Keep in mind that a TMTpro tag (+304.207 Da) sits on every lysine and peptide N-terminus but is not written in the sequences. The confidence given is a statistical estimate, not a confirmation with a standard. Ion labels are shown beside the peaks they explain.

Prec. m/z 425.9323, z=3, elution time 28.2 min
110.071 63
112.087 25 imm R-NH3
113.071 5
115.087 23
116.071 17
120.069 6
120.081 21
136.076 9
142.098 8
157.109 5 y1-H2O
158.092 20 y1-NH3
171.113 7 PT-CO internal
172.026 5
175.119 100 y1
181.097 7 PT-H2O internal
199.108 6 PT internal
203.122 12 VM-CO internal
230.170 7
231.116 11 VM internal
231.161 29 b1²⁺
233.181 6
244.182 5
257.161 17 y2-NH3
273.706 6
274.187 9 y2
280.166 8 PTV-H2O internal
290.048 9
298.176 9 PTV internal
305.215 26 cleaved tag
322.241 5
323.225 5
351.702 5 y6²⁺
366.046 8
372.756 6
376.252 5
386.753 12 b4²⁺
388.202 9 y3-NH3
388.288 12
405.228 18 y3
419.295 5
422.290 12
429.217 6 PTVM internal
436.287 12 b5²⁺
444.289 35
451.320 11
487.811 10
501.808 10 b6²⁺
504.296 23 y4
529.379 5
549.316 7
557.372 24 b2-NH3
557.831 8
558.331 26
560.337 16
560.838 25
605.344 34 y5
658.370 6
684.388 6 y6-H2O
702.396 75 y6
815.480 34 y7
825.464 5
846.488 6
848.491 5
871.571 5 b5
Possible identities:
#1 RLPTVMVR (99%)
PTMs: only the fixed ones | Chemical formula: C50[13C]7H103N15[15N]2O13S | Monoisotopic mass: 1274.7818 Da | Precursor mass error: -5.2 ppm

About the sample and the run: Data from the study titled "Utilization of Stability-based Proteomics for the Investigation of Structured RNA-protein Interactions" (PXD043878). Sample organism: Homo sapiens. Sample conditions: strain: LNCaP; material: nuclear lysate. enzyme=trypsin. Acquisition details: instrument Orbitrap Exploris 480, fragmentation HCD.